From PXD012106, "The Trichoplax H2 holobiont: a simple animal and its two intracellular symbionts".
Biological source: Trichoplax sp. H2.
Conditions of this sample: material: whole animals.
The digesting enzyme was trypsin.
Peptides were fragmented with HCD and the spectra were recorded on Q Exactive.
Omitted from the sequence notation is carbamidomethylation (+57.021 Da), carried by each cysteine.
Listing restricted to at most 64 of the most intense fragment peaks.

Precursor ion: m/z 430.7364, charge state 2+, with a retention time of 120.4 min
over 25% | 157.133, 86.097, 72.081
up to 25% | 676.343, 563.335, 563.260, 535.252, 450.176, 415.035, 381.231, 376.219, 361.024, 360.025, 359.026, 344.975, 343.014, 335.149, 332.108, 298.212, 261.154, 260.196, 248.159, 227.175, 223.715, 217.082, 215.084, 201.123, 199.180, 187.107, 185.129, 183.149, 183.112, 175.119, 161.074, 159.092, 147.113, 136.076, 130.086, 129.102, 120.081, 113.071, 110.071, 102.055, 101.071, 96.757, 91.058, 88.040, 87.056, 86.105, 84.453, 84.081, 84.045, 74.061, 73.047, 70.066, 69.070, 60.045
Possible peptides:
1. ALLIDCR (prob. 98%)
Mods: only the fixed ones
Chemical formula: C36H65N11O11S
Calculated mass: 859.4586 Da
Bonds covered: 5 of 6
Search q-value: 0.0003
Protein: Galactokinase (TRIADDRAFT_53667, B3RPU6)
Precursor neutral mass: 859.458 Da
Order not shown by the fragments: A1-L2
Peaks accounted for: 86.097 imm(L/I); 88.040 imm(D); 157.133 a2; 175.119 y1; 185.129 b2; 199.180 int(LL-CO); 227.175 int(LL); 298.212 b3; 335.149 y2; 450.176 y3; 563.260 y4; 676.343 y5